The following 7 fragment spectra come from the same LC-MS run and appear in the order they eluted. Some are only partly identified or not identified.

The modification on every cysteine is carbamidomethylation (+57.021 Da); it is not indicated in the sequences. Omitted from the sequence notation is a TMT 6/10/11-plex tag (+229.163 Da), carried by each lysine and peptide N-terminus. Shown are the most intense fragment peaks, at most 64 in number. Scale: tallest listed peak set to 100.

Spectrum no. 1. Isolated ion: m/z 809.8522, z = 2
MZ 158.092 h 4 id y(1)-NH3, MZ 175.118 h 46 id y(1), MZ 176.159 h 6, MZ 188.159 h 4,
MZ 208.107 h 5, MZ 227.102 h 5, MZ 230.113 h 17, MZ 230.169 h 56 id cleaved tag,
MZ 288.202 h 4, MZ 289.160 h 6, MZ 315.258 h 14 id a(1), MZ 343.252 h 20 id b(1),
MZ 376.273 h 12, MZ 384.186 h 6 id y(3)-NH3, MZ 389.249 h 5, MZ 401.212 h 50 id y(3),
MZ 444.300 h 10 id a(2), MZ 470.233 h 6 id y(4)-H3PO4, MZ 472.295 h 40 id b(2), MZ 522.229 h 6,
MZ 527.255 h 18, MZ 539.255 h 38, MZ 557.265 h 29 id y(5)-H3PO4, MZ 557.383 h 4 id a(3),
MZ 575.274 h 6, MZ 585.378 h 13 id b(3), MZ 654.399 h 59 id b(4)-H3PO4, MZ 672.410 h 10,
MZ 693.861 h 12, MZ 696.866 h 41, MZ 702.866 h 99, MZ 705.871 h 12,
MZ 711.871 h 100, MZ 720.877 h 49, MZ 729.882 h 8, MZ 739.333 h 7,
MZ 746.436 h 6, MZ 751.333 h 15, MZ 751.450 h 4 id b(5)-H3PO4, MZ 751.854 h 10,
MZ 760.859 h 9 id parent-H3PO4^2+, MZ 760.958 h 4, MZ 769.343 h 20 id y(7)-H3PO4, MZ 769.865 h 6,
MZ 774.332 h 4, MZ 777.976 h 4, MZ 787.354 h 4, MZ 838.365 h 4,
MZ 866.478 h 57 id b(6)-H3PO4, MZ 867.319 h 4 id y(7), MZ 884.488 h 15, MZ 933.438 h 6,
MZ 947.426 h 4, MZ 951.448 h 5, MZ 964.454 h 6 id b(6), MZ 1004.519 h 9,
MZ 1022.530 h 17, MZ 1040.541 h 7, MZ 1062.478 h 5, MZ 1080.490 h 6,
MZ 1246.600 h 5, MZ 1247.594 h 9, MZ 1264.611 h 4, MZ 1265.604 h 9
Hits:
- LEIS[Phospho]PDSS[Phospho]PER (confidence 98%)

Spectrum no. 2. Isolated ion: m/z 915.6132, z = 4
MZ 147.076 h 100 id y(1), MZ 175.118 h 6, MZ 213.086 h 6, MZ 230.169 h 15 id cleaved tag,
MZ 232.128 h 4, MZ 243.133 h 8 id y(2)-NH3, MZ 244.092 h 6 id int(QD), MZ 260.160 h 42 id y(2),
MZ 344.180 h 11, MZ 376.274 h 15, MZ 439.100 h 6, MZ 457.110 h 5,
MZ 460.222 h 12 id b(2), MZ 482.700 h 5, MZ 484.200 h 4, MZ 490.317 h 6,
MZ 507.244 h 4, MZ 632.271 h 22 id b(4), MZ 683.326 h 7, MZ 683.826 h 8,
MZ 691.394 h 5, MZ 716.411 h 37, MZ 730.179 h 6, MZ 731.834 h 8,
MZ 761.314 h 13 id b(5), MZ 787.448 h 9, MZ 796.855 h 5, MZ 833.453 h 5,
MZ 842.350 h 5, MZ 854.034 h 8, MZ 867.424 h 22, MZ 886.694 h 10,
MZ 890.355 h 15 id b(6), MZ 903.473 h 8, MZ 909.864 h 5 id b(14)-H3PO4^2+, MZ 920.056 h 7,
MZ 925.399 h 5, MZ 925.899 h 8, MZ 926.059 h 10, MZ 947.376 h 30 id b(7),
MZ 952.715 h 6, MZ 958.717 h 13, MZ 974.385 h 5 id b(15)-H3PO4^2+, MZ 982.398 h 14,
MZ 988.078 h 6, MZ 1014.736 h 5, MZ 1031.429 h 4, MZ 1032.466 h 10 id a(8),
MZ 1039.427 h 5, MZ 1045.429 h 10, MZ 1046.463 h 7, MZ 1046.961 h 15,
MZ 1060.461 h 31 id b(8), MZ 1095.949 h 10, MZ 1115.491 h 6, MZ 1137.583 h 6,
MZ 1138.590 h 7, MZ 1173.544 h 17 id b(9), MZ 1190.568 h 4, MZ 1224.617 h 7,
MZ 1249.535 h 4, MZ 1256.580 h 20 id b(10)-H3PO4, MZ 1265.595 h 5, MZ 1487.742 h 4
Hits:
- DDGDEEGLLT[Phospho]HS[Phospho]EEELEHSQDTDADDGALQ (confidence 85%)
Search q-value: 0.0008

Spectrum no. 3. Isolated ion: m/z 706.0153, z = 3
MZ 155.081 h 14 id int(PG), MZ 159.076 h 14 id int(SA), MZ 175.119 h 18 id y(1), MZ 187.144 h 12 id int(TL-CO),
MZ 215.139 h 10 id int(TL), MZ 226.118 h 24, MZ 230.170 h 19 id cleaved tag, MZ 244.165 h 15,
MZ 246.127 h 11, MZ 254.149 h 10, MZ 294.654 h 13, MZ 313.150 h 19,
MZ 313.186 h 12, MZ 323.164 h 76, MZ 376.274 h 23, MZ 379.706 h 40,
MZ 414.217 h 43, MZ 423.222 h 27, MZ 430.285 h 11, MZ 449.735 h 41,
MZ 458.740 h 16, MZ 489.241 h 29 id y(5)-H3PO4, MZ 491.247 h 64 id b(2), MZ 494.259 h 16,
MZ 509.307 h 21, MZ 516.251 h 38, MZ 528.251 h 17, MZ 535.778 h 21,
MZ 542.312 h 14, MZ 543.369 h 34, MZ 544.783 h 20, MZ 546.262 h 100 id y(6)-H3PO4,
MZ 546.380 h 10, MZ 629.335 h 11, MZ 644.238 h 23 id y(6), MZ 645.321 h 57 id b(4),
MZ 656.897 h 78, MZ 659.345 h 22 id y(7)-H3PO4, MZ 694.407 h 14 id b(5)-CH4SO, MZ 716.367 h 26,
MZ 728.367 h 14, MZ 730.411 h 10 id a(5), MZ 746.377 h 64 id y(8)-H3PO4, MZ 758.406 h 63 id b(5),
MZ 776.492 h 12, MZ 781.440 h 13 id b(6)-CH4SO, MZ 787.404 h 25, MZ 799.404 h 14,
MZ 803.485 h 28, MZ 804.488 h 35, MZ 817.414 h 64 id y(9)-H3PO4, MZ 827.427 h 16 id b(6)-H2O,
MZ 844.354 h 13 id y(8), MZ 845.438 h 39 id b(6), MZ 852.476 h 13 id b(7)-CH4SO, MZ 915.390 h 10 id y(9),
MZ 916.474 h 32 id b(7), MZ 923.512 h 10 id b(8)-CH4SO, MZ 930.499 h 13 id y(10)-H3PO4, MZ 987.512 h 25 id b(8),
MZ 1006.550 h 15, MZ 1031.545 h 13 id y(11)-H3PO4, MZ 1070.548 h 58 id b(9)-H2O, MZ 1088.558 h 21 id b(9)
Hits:
- NM[Oxidation]PGLSAATLASLGGTSS[Phospho]R (confidence 50%)
- NM[Oxidation]PGLSAATLASLGGTS[Phospho]SR (confidence 30%)
- NM[Oxidation]PGLSAATLASLGGT[Phospho]SSR (confidence 20%)
These differ only in where the modification sits.

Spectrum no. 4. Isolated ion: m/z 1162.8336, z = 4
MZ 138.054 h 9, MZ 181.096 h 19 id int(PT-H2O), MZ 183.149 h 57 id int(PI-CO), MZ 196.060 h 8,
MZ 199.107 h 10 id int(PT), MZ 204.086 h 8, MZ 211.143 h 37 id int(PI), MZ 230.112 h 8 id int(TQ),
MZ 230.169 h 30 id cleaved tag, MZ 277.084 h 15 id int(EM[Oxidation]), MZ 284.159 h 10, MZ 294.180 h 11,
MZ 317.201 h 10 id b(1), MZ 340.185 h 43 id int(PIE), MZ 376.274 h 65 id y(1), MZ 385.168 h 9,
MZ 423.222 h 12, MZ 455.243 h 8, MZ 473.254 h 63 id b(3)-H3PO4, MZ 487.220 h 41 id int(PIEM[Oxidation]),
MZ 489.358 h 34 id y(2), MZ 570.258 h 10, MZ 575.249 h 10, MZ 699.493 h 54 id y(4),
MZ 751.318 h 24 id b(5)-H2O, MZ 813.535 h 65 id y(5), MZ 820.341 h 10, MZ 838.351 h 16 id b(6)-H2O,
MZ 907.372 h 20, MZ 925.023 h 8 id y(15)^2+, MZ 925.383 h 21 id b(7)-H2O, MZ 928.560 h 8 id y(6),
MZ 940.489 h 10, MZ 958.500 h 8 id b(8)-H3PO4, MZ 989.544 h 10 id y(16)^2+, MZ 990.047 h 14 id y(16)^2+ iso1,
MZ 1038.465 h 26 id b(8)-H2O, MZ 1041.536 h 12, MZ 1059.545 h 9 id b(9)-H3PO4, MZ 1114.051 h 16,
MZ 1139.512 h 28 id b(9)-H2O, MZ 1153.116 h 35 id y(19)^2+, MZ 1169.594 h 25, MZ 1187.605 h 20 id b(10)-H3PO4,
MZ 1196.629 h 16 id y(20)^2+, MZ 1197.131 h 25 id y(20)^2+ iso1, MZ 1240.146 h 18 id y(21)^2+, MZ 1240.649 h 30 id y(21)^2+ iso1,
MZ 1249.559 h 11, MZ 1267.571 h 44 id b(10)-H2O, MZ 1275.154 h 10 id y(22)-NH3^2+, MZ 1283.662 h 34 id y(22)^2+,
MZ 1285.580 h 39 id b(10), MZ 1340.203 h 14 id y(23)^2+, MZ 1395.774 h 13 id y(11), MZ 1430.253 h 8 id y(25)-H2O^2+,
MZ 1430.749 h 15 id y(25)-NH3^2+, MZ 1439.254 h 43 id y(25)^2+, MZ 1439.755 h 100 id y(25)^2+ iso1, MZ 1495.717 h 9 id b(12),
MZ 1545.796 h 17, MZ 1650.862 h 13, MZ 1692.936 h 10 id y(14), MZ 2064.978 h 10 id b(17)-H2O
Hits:
- SSS[Phospho]PTSSLTQPIEM[Oxidation]PTLSSSPTEERPTVGPGQQDNPLLK (confidence 75%)
- SS[Phospho]SPTSSLTQPIEM[Oxidation]PTLSSSPTEERPTVGPGQQDNPLLK (confidence 25%)
These differ only in where the modification sits.

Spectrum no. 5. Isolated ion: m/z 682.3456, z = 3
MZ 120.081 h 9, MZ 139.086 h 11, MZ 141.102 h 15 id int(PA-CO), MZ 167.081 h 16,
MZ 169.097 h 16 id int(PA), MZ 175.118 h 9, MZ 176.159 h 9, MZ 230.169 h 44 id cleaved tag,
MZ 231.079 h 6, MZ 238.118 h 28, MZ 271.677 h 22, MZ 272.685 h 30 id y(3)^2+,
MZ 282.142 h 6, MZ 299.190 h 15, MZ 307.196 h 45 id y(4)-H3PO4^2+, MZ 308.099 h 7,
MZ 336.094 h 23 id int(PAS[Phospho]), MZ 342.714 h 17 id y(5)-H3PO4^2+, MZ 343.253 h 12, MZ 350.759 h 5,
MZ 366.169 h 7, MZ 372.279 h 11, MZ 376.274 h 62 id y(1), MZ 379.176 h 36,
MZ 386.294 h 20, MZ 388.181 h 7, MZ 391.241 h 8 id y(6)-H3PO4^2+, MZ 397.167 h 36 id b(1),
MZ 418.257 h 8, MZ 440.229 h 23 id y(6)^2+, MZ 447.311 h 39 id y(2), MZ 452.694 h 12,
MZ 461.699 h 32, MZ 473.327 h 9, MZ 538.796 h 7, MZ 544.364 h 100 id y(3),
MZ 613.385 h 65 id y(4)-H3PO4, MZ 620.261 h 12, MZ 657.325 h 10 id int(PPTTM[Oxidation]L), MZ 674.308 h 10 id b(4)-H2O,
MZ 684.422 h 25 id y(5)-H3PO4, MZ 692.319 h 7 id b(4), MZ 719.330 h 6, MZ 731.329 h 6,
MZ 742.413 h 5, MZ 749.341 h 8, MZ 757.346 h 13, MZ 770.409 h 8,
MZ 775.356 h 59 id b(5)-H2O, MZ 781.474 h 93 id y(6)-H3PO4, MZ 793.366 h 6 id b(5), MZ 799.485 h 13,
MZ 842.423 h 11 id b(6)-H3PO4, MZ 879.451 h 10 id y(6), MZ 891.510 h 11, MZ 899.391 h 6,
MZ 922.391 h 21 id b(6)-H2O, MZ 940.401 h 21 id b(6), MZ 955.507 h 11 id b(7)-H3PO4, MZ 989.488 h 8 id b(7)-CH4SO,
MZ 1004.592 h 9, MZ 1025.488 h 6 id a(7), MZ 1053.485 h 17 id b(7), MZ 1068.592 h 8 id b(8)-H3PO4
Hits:
- S[Phospho]PPTTM[Oxidation]LLPAS[Phospho]PAK (confidence 99%)
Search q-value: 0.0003

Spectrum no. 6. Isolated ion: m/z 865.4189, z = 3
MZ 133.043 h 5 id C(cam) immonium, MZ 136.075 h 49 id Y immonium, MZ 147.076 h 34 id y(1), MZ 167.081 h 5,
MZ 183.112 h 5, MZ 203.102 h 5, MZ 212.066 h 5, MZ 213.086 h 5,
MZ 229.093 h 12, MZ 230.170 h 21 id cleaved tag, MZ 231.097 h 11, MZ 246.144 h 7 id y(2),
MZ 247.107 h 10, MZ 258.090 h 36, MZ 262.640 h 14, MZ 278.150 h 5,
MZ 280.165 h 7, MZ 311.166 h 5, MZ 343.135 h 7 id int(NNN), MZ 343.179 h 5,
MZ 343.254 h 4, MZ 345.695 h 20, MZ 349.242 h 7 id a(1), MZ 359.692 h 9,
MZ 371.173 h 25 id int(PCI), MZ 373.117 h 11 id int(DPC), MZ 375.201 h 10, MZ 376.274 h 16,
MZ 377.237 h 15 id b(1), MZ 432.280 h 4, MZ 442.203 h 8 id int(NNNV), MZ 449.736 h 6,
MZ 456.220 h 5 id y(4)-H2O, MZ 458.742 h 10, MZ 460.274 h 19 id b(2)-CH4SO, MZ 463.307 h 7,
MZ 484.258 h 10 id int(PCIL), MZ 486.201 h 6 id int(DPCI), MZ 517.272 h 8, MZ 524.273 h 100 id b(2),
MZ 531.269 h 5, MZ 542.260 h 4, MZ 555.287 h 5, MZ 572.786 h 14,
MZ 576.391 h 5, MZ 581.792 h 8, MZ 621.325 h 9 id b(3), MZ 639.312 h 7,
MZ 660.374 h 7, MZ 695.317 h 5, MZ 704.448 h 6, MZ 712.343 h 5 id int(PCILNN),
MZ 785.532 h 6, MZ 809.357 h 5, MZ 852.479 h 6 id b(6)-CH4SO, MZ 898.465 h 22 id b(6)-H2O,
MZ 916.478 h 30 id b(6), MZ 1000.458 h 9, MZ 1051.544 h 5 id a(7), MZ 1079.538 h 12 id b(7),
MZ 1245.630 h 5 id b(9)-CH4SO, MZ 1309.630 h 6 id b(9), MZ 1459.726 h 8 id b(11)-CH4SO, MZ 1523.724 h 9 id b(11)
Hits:
- FM[Oxidation]PPPTYTEVDPCILNNNVQ (confidence 90%)
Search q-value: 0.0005

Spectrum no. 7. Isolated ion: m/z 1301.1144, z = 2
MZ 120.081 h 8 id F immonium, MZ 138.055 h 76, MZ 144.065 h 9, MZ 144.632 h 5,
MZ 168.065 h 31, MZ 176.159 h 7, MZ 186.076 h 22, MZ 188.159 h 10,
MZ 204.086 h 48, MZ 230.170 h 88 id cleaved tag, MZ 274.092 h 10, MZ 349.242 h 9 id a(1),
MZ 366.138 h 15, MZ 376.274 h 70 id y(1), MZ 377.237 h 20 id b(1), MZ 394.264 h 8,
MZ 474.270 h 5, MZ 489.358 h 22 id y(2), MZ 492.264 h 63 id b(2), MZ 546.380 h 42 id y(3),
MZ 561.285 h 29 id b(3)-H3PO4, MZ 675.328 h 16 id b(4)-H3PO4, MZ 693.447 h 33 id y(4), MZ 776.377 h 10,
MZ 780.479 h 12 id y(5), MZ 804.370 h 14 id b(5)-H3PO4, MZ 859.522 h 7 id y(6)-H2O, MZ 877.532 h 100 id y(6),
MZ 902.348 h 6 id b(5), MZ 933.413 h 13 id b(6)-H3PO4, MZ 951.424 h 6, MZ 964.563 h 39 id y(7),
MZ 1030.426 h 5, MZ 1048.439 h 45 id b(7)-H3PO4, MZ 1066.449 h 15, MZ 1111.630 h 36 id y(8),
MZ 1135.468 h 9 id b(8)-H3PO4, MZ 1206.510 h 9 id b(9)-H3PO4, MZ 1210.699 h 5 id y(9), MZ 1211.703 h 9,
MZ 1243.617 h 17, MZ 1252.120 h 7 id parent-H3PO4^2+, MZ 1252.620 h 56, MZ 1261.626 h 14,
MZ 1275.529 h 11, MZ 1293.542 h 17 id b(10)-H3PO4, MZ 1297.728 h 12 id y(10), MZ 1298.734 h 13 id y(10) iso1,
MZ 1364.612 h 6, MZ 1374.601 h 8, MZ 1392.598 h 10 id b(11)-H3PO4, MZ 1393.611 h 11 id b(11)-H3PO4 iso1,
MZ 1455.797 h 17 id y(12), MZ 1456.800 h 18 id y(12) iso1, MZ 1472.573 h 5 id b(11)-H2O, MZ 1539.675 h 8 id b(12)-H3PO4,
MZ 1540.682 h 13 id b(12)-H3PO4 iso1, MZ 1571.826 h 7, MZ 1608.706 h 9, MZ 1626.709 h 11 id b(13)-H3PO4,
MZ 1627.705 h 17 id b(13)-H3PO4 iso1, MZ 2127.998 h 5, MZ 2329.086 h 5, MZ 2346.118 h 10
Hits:
- FDS[Phospho]NEEDSASVFSPSFGLK (confidence 99%)

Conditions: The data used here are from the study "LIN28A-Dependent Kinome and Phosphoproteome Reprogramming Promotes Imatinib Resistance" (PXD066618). The specimen is from Homo sapiens. The study compares the proteome and phosphoproteome of the K562 chronic myeloid leukemia cell line with an imatinib-resistant derivative (ImR), cultured with or without imatinib, to find mediators of tyrosine kinase inhibitor resistance. Further TMT plexes compare ImR cells with LIN28A shRNA knockdown against scrambled control, and K562 cells overexpressing LIN28A against empty vector. Each run is a high-pH fraction of one multiplexed TMT-11plex pool, so conditions are mixed within each run. Sample conditions: material: cells; medium: IMDM with GlutaMAX and 10% fetal bovine serum; extract: pSer/pThr phosphopeptides (Ti4+-IMAC). Cleaved with trypsin. Data were collected with HCD fragmentation on Q Exactive Plus.